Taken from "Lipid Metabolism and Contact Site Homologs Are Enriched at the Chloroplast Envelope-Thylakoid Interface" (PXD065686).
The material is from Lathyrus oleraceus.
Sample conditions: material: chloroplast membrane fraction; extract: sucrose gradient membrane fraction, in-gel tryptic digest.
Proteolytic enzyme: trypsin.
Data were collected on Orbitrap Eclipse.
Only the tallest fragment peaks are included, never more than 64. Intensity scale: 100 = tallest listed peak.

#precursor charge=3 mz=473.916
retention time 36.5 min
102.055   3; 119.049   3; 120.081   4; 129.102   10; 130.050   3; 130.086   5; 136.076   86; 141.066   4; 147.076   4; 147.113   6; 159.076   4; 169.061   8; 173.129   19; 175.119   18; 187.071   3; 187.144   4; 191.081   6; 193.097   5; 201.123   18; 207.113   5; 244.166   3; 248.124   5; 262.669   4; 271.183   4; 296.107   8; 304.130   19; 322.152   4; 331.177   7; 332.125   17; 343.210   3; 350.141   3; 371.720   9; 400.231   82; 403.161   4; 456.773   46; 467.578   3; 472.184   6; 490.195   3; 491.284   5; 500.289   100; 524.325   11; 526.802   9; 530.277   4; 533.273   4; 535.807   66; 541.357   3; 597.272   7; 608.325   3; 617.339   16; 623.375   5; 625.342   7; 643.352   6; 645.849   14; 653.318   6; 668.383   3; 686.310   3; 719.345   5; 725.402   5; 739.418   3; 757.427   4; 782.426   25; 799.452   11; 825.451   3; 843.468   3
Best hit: EGYASIGGGSPLRR (0.99)
Chemical formula: C60H98N20O20 | Intensity explained: 77% | Bond coverage: 10 of 13 | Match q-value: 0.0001
Annotation:
m/z 175.119: y1 +R
m/z 541.357: y4 +PLR
m/z 271.183: y4²⁺
m/z 343.210: y6²⁺ +GS
m/z 371.720: y7²⁺ +G
m/z 799.452: y8 +G
m/z 400.231: y8²⁺
m/z 456.773: y9²⁺ +I
m/z 500.289: y10²⁺ +S
m/z 535.807: y11²⁺ +A
m/z 617.339: y12²⁺ +Y
m/z 645.849: y13²⁺ +G
m/z 187.071: b2 +EG
m/z 524.325: y4-NH3
m/z 262.669: y4-NH3²⁺
m/z 668.383: y6-NH3
m/z 725.402: y7-NH3
m/z 782.426: y8-NH3
m/z 491.284: y10-H2O²⁺
m/z 526.802: y11-H2O²⁺
m/z 169.061: b2-H2O
m/z 332.125: b3-H2O
m/z 403.161: b4-H2O
m/z 490.195: b5-H2O
m/z 102.055: a1
m/z 159.076: a2
m/z 173.129: internal SI-CO
m/z 201.123: internal SI
m/z 136.076: immonium Y